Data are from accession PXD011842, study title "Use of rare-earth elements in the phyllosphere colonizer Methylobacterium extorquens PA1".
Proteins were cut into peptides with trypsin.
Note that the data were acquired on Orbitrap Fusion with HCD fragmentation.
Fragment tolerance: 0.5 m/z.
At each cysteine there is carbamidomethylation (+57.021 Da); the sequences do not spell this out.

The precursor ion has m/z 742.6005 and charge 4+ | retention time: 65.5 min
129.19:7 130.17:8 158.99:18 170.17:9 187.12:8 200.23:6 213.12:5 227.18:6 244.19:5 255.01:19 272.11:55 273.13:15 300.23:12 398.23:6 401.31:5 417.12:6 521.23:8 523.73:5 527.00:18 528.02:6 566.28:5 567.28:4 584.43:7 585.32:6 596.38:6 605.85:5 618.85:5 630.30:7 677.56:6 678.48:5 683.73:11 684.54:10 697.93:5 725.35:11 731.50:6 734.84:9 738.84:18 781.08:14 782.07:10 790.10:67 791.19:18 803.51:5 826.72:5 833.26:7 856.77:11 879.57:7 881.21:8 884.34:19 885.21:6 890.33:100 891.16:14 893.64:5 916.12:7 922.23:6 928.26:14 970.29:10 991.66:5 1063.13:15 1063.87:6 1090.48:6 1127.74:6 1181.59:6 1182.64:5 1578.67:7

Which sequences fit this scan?
WITANKEWCSIPDSFSEGFKADHNK [99%]

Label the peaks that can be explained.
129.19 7 y1-H2O
130.17 8 y1-NH3
158.99 18 Imm-W
170.17 9 unassigned
187.12 8 unassigned
200.23 6 unassigned
213.12 5 unassigned
227.18 6 unassigned
244.19 5 y2-NH3
255.01 19 unassigned
272.11 55 a2
273.13 15 unassigned
300.23 12 b2
398.23 6 y3
401.31 5 b3
417.12 6 unassigned
521.23 8 unassigned
523.73 5 unassigned
527.00 18 y14+++
528.02 6 unassigned
566.28 5 y5-H2O
567.28 4 unassigned
584.43 7 y5
585.32 6 unassigned
596.38 6 unassigned
605.85 5 unassigned
618.85 5 unassigned
630.30 7 unassigned
677.56 6 unassigned
678.48 5 unassigned
683.73 11 y12++
684.54 10 unassigned
697.93 5 unassigned
725.35 11 unassigned
731.50 6 unassigned
734.84 9 b12-H2O++
738.84 18 unassigned
781.08 14 y14-H2O++
782.07 10 unassigned
790.10 67 y14++
791.19 18 unassigned
803.51 5 unassigned
826.72 5 unassigned
833.26 7 unassigned
856.77 11 y22+++
879.57 7 unassigned
881.21 8 unassigned
884.34 19 y23-H2O+++
885.21 6 unassigned
890.33 100 y16++ or y23+++
891.16 14 unassigned
893.64 5 unassigned
916.12 7 unassigned
922.23 6 unassigned
928.26 14 y24+++
970.29 10 y17++
991.66 5 unassigned
1063.13 15 y18++
1063.87 6 unassigned
1090.48 6 unassigned
1127.74 6 y19++
1181.59 6 unassigned
1182.64 5 unassigned
1578.67 7 y14

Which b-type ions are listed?
b2 and b3.

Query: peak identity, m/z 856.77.
The signal at m/z 856.77 is annotated y22+++: the last 22 residues (ANKEWCSIPDSFSEGFKADHNK), charge 3+.

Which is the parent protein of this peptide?
Uncharacterized protein (BK022_27555, A0A1S1NKF1), residues 124 to 148.

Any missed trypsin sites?
Number missed: 2, directly after K6 and K20.